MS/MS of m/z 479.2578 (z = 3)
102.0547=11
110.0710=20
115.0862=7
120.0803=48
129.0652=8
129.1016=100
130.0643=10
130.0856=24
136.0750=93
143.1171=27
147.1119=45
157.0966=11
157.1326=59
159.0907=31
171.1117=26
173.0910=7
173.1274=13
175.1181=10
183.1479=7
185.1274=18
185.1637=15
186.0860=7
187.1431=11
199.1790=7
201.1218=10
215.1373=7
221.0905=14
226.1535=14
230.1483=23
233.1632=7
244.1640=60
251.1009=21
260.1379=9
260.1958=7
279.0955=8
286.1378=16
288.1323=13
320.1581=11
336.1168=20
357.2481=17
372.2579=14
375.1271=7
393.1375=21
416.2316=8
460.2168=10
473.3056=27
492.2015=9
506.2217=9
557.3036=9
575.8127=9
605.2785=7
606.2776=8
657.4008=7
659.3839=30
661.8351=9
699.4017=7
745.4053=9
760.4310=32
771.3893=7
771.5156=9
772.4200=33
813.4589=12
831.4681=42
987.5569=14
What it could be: {"LGDYGVATWTKPK": "near certain, 99%"}
Mods: none; Elemental formula: C67H102N16O19; Monoisotopic mass: 1434.7507 Da; Mass error: +0.6 ppm; Explained intensity: 66%; Backbone bonds with an ion: 12 of 12; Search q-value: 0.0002; Precursor neutral mass: 1434.752 Da; Residues the ladder does not order: none
Fragment ions:
102.0547=11 unassigned
110.0710=20 unassigned
115.0862=7 unassigned
120.0803=48 unassigned
129.0652=8 unassigned
129.1016=100 y1-H2O
130.0643=10 unassigned
130.0856=24 y1-NH3
136.0750=93 imm. Y
143.1171=27 a2
147.1119=45 y1
157.0966=11 int. GV
157.1326=59 unassigned
159.0907=31 imm. W
171.1117=26 b2
173.0910=7 int. AT
173.1274=13 unassigned
175.1181=10 unassigned
183.1479=7 unassigned
185.1274=18 unassigned
185.1637=15 unassigned
186.0860=7 unassigned
187.1431=11 unassigned
199.1790=7 unassigned
201.1218=10 unassigned
215.1373=7 unassigned
221.0905=14 int. YG
226.1535=14 y2-H2O
230.1483=23 int. TK
233.1632=7 unassigned
244.1640=60 y2
251.1009=21 int. DY-CO
260.1379=9 int. TW-CO
260.1958=7 unassigned
279.0955=8 int. DY
286.1378=16 b3
288.1323=13 int. TW
320.1581=11 int. YGV
336.1168=20 int. GDY
357.2481=17 unassigned
372.2579=14 y3
375.1271=7 unassigned
393.1375=21 int. GDYG
416.2316=8 unassigned
460.2168=10 int. ATWT
473.3056=27 y4
492.2015=9 unassigned
506.2217=9 b5
557.3036=9 unassigned
575.8127=9 y10++
605.2785=7 unassigned
606.2776=8 unassigned
657.4008=7 unassigned
659.3839=30 y5
661.8351=9 y12++
699.4017=7 unassigned
745.4053=9 unassigned
760.4310=32 y6
771.3893=7 unassigned
771.5156=9 unassigned
772.4200=33 unassigned
813.4589=12 y7-H2O
831.4681=42 y7
987.5569=14 y9

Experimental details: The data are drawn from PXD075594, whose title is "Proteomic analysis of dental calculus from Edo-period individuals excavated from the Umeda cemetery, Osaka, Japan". Recorded for this sample: organism: Homo sapiens; material: dental calculus (archaeological). Enzyme: trypsin. Which instrument and fragmentation? Q Exactive Plus and HCD.